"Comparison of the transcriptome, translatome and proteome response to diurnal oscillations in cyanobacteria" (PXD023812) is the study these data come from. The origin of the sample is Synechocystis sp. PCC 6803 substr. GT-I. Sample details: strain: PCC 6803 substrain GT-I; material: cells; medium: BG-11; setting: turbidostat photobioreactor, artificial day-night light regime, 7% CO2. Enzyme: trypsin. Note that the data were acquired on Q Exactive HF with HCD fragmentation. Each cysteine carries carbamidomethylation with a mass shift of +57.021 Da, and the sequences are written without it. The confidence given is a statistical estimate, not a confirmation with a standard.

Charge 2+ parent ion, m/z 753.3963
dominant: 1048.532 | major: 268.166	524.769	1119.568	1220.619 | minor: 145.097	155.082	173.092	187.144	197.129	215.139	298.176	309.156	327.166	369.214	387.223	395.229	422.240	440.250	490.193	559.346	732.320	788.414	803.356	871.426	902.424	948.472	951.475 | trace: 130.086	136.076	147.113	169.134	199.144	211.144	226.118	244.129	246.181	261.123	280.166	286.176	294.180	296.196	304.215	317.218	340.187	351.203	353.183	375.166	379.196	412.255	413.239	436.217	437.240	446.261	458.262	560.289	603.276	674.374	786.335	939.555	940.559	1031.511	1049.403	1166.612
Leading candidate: ATLTAPYNDLEAVK
Confidence: secure, 99%
Modifications: none; Explained intensity: 70%; Cleavages seen: 12 of 13; Protein: Glutamate-1-semialdehyde 2,1-aminomutase (hemL, Q55665); Location: 183-196; Order not shown by the fragments: A1-T2
Ion assignments:
130.086 → y1-NH3
136.076 → imm. Y
145.097 → a2
147.113 → y1
155.082 → b2-H2O
173.092 → b2
187.144 → internal TL-CO
197.129 → internal TL-H2O
215.139 → internal TL
246.181 → y2
261.123 → internal PY
268.166 → b3-H2O
286.176 → b3
317.218 → y3
369.214 → b4-H2O
375.166 → internal PYN
387.223 → b4
413.239 → internal LEAV
440.250 → b5-H2O
446.261 → y4
458.262 → b5
490.193 → internal PYND
524.769 → y9++
559.346 → y5
560.289 → y10++
603.276 → internal PYNDL
674.374 → y6
732.320 → internal PYNDLE
788.414 → y7
951.475 → y8
1031.511 → y9-NH3
1048.532 → y9
1119.568 → y10
1220.619 → y11